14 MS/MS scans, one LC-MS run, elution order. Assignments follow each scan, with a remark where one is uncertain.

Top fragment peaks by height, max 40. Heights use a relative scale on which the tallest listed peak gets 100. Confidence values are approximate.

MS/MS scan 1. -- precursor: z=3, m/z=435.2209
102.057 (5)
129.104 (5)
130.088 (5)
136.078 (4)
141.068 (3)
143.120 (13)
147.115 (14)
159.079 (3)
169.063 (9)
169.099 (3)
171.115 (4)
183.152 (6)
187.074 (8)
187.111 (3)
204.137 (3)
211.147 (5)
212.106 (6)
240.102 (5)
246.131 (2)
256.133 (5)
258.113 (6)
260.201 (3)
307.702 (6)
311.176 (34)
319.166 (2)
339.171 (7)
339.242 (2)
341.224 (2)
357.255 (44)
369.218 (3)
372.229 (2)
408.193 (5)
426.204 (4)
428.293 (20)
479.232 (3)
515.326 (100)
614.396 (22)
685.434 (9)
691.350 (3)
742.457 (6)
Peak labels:
147.115,y1 +K
204.137,y2 +G
319.166,y3 +N[+0.9840]
159.079,b2 +AS
130.088,y1-NH3
187.111,y2-NH3
141.068,b2-H2O
136.078,immonium Y
Ranking:
- ASLHNADYIN[+0.9840]GK 0.25

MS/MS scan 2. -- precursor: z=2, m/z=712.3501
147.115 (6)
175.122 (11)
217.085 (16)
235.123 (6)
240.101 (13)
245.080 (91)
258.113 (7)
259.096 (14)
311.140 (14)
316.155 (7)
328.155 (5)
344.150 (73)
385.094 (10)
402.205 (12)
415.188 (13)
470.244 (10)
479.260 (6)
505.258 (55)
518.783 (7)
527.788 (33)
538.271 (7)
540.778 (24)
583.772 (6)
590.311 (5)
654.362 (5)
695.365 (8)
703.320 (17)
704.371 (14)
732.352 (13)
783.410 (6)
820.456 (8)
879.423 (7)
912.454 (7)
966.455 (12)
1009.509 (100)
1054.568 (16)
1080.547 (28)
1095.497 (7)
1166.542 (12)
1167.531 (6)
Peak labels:
147.115,y1 +K
470.244,y3 +H[+57.0215]E
654.362,y5 +LA
783.410,y6 +E
912.454,y7 +E
1009.509,y8 +P
505.258,y8(2+)
1080.547,y9 +A
540.778,y9(2+)
590.311,y10(2+) +V
245.080,b2 +DE
344.150,b3 +V
415.188,b4 +A
217.085,a2
316.155,a3
259.096,int(EE)
Ranking:
- DEVAPEELAH[+57.0215]EK 0.55
- DEVAPEELAHE[+57.0215]K 0.15
Same sequence; the site is what is uncertain.

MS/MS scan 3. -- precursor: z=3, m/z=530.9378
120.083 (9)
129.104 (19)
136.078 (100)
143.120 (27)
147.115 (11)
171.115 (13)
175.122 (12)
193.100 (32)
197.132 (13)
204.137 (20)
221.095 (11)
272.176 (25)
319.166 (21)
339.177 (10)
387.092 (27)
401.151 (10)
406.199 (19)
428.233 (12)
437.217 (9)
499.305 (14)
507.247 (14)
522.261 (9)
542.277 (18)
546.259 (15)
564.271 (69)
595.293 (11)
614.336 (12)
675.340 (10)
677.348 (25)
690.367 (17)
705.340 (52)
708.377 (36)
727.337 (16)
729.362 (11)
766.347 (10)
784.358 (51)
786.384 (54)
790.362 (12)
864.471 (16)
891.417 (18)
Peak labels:
175.122,y1 +R
272.176,y2 +P
499.305,y4 +NI
614.336,y5 +D
729.362,y6 +D
786.384,y7 +G
428.233,b4
542.277,b6 +GG
705.340,b7 +Y
120.083,b2-NH3(2+)
677.348,a7
136.078,immonium Y
Ranking:
- VRGN[+0.9840]GGYVGDDNIPR isolated at M+1 0.90

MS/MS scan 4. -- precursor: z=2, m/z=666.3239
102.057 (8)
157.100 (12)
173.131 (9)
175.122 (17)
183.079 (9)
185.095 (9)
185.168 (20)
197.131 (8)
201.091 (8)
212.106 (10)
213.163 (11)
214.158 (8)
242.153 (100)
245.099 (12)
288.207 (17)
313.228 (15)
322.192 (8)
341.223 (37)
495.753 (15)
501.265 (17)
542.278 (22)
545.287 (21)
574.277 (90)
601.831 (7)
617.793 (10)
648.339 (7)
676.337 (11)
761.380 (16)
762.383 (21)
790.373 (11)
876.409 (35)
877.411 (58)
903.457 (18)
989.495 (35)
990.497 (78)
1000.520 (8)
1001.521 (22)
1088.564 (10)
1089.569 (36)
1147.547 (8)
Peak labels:
175.122,y1 +R
790.373,y6
903.457,y7 +L
1147.547,y9 +PM[+15.9949]
574.277,y9(2+)
617.793,y10(2+) +S
185.095,b2 +PS
542.278,b5 +PM[+15.9949]L
157.100,a2
102.057,immonium E
Ranking:
- PSPM[+15.9949]LDEEIER 0.98

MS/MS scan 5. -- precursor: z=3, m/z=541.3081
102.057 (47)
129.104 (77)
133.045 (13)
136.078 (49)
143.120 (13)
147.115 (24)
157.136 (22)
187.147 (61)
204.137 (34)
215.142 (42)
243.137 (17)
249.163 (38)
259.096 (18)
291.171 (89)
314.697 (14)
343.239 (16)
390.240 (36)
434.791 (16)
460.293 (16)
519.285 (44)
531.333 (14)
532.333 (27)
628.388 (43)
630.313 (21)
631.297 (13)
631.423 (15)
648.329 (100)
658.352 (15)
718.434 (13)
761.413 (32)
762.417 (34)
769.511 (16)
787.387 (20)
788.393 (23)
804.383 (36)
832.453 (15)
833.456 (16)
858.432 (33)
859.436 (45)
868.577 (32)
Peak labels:
460.293,y4
531.333,y5 +A
628.388,y6 +P
314.697,y6(2+)
532.333,b4
718.434,b6 +VS
133.045,immonium C(cam)
136.078,immonium Y
Ranking:
- RIVYVSC[+57.0215]NPATLAR isolated at M+2 0.80

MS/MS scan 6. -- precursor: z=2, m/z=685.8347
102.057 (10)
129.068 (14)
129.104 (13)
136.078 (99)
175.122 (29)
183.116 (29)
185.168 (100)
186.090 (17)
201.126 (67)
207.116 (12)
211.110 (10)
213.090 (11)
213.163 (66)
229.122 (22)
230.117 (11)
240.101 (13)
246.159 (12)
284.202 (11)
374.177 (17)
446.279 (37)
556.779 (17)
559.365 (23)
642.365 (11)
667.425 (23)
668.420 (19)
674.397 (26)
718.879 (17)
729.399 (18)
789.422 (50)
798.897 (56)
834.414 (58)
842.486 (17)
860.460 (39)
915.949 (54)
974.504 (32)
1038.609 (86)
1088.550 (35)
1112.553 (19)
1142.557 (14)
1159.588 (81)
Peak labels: nothing assigned
Ranking: no peptide assigned

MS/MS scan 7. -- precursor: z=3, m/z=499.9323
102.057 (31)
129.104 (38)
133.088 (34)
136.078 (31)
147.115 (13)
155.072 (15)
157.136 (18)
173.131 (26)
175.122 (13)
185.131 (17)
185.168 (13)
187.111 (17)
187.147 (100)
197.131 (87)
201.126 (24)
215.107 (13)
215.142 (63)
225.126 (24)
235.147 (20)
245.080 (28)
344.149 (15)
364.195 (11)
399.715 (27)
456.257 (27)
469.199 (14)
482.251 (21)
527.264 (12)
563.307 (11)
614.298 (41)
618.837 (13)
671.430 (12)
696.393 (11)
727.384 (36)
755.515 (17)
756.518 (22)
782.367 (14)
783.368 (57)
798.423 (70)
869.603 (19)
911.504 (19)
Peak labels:
147.115,y1 +K
527.264,y4 +HQD
614.298,y5 +S
727.384,y6 +L
364.195,y6(2+)
798.423,y7 +A
399.715,y7(2+)
911.504,y8 +I
456.257,y8(2+)
563.307,y10(2+) +DV
129.104,y1-H2O
225.126,b2-H2O
469.199,b4-H2O
102.057,a1
215.142,a2
344.149,int(EDV)
Ranking:
- ELEDVIALSHQDK isolated at M+1 0.99

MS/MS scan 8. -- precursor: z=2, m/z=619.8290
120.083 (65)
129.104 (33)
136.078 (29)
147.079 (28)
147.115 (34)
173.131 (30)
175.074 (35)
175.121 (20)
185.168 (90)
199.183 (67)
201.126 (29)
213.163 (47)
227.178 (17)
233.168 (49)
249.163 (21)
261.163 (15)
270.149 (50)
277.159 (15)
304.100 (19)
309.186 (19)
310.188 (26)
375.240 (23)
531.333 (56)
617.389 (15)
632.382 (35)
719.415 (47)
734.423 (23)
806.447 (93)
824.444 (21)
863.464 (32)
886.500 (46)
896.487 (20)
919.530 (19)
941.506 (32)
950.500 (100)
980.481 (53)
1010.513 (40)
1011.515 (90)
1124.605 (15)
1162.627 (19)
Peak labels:
147.115,y1 +K
734.423,y6
863.464,y7 +E
950.500,y8 +S
175.074,b2 +SS
129.104,y1-H2O
886.500,y8-CH4SO
270.149,b3-H2O
147.079,a2
Ranking:
- SSISEDLM[+15.9949]IVK isolated at M+1 0.99

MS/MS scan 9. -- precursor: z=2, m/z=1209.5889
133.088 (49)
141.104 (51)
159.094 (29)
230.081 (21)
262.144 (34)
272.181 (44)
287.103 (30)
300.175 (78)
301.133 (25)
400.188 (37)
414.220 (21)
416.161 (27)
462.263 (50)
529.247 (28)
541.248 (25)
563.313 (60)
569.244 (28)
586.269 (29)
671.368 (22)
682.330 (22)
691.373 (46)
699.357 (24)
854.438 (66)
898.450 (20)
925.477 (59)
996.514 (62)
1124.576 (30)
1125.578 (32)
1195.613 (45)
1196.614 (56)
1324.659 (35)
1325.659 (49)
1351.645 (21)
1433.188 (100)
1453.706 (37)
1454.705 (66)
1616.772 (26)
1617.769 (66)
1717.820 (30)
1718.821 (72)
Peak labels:
262.144,y2 +DK
462.263,y4 +SL
563.313,y5 +T
691.373,y6 +Q
854.438,y7 +Y
925.477,y8 +A
996.514,y9 +A
1124.576,y10 +Q
1195.613,y11 +A
1324.659,y12 +E
1453.706,y13 +E
1616.772,y14 +Y
1717.820,y15 +T
300.175,b2 +IW
414.220,b3 +N
529.247,b4 +D
586.269,b5 +G
699.357,b6 +L
569.244,b5-NH3
682.330,b6-NH3
272.181,a2
230.081,int(ND)
287.103,int(NDG)
301.133,int(WN)
400.188,int(NDGL)
416.161,int(WND)
159.094,immonium W
1125.578,y10+i
1196.614,y11+i
1325.659,y12+i
1454.705,y13+i
1617.769,y14+i
1718.821,y15+i
Ranking:
- IWNDGLTYEEAQAAYQTSLDK isolated at M+2 0.99

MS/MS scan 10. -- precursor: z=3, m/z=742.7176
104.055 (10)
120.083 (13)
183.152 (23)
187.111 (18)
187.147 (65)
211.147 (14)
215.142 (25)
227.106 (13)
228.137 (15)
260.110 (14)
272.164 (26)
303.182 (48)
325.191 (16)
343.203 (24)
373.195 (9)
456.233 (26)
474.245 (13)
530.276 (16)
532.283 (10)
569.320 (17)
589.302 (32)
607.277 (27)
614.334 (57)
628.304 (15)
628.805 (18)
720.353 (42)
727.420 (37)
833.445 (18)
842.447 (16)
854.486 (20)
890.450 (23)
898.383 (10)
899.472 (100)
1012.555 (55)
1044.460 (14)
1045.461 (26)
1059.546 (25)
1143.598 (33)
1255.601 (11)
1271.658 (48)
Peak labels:
607.277,y5
833.445,y7 +LL
1059.546,y9 +PE
530.276,y9(2+)
104.055,immonium M
Ranking:
- LINHLMGWNSPELLTDESR isolated at M+1 0.55

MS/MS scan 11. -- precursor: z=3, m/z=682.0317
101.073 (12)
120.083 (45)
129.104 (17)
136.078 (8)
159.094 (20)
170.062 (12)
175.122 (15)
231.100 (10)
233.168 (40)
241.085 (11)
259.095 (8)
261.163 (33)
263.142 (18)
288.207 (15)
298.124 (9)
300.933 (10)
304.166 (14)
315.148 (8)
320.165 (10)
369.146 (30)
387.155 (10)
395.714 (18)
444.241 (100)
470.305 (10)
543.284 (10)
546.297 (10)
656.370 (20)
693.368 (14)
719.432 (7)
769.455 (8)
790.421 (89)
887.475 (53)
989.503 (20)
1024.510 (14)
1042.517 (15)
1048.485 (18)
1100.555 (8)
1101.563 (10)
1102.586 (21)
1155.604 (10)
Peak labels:
175.122,y1 +R
304.166,y2 +E
546.297,y4 +LE
693.368,y5 +F
790.421,y6 +P
395.714,y6(2+)
887.475,y7 +P
444.241,y7(2+)
259.095,b2 +EE
387.155,b3 +Q
1042.517,b9
1155.604,b10 +L
241.085,b2-H2O
369.146,b3-H2O
1024.510,b9-H2O
231.100,a2
233.168,int(FL-CO)
261.163,int(FL)
470.305,int(KLDL)
101.073,immonium Q
120.083,immonium F
Ranking:
- EEQLGEKLDLPPFLEER isolated at M+2 0.99

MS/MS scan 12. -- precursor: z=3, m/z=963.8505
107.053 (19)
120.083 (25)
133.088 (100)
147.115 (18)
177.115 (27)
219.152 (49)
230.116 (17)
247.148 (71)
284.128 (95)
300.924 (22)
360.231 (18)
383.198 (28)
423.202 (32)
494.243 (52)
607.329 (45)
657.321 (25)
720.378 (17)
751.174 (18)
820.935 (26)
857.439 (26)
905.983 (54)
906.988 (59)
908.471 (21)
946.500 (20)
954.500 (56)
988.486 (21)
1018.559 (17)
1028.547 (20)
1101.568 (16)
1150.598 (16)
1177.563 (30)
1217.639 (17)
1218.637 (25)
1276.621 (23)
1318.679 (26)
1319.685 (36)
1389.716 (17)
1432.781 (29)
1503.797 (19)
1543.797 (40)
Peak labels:
147.115,y1 +K
1177.563,y11
1276.621,y12 +V
1389.716,y13 +I
906.988,y18(2+)
1150.598,y22(2+)
247.148,b2 +FV
360.231,b3 +I
720.378,b6 +TQM
219.152,a2
120.083,immonium F
Ranking:
- FVITQMLN[+0.9840]QPLGGVIVNC[+57.0215]GSIHSFAGK isolated at M+1 0.70
- FVITQMLNQ[+0.9840]PLGGVIVNC[+57.0215]GSIHSFAGK isolated at M+1 0.15
- FVITQMLNQPLGGVIVNC[+57.0215]GSIHSFAGK isolated at M+2 0.05
Deamidation and a 13C precursor both add about 1 Da.

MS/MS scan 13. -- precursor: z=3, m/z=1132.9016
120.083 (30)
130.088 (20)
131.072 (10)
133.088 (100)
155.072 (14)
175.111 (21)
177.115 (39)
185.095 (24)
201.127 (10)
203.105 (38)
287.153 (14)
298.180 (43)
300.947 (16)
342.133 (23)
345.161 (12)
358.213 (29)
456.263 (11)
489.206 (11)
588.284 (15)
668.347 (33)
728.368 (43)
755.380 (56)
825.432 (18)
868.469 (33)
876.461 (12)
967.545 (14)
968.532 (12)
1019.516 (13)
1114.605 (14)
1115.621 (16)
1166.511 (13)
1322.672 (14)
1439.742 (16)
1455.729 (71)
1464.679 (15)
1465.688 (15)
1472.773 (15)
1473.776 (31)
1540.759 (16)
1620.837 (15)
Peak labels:
456.263,y4
668.347,y6 +PD
755.380,y7 +S
868.469,y8 +I
1114.605,y10 +FV
1455.729,y13 +PED
728.368,y13(2+)
1322.672,y23(2+)
203.105,b2 +TT
1465.688,b13
130.088,y1-NH3
201.127,y2-NH3
185.095,b2-H2O
298.180,b3-H2O
175.111,a2
342.133,int(PED)
489.206,int(PEDF)
120.083,immonium F
Ranking:
- TTISDSFLDN[+0.9840]QELFQSLPEDFVISPDHTAK isolated at M+1 0.45
- TTISDSFLDNQELFQSLPEDFVISPDHTAK isolated at M+2 0.25
- TTISDSFLDNQ[+0.9840]ELFQSLPEDFVISPDHTAK isolated at M+1 0.10
Deamidation and a 13C precursor both add about 1 Da.

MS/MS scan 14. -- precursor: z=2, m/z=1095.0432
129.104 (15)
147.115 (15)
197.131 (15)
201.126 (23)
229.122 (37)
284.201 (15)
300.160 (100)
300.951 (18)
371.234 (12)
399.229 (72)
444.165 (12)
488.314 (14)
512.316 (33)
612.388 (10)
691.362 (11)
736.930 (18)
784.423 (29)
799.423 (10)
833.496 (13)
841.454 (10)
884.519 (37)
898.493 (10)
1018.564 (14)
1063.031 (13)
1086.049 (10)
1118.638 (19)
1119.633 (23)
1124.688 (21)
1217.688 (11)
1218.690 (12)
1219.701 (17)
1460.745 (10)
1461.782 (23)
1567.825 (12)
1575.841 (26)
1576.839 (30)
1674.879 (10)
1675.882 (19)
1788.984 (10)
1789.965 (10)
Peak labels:
147.115,y1 +K
691.362,y5
841.454,y7-CH4SO
1063.031,p-CH4SO(2+)
Ranking:
- N[-17.0265]GTLTEESVQEIVDHFIM[+15.9949]K 0.20
- VEGSTGGTGFSLFGSNKEAESK 0.15
- NGTLTEESVQ[-17.0265]EIVDHFIM[+15.9949]K 0.10

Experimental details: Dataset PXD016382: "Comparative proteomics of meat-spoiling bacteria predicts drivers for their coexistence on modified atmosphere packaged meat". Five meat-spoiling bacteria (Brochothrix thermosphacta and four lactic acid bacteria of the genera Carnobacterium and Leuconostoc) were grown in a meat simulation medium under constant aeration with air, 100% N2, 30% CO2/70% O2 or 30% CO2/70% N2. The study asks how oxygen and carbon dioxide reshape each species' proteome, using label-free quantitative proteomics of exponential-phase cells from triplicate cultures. Sample conditions: material: bacterial cells; medium: meat simulation medium; time: exponential growth phase. Protease: trypsin. Acquisition: HCD on Q Exactive HF-X.